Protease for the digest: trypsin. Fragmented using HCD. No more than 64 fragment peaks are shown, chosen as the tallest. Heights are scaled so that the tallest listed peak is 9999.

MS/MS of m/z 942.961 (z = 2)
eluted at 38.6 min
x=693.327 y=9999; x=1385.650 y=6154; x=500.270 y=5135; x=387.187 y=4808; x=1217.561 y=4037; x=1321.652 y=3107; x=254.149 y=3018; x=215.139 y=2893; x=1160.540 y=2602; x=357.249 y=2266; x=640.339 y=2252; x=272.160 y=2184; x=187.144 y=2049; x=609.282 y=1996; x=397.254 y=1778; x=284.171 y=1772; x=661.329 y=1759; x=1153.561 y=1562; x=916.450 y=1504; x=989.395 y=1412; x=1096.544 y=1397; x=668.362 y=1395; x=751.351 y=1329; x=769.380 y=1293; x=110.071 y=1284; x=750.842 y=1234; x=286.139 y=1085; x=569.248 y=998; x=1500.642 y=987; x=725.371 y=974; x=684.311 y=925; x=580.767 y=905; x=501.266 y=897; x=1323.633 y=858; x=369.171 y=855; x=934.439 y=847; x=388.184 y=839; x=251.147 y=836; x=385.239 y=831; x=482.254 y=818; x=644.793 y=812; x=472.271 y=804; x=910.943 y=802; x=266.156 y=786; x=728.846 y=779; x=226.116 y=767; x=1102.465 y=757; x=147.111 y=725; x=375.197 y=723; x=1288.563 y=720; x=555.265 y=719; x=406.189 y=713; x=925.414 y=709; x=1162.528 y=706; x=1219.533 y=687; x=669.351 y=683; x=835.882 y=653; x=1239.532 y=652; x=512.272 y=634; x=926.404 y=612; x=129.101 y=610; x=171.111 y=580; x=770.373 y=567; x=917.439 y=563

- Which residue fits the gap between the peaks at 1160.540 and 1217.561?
  Gap of 57.021 observed, consistent with residue mass 57.021 for glycine (G).

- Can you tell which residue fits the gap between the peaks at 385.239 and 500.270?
  Difference 115.031, in line with aspartate (D) (residue mass 115.027).

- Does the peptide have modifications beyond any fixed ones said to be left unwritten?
  Yes, specifically oxidation on M10.

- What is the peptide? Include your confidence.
  ITGLDPAGPM[+15.9949]FEGADIHK
Chance of being right: 0.99

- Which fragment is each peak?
  147.111 is y1+ +K | 284.171 is y2+ +H | 397.254 is y3+ +I | 640.339 is y6+ +GAD | 769.380 is y7+ +E | 916.450 is y8+ +F | 1160.540 is y10+ +PM[+15.9949] | 580.767 is y10++ | 1217.561 is y11+ +G | 609.282 is y11++ | 644.793 is y12++ +A | 1385.650 is y13+ +P | 693.327 is y13++ | 750.842 is y14++ +D | 835.882 is y16++ +GL | 215.139 is b2+ +IT | 272.160 is b3+ +G | 385.239 is b4+ +L | 500.270 is b5+ +D | 668.362 is b7+ +PA | 725.371 is b8+ +G | 129.101 is y1-H2O+ | 1096.544 is y10-CH4SO+ | 1153.561 is y11-CH4SO+ | 1321.652 is y13-CH4SO+ | 661.329 is y13-CH4SO++ | 254.149 is b3-H2O+ | 482.254 is b5-H2O+ | 187.144 is a2+ | 357.249 is a4+ | 934.439 is prec-NH3++ | 171.111 is int(GL) | 286.139 is int(GLD) | 387.187 is int(TGLD) | 110.071 is H immonium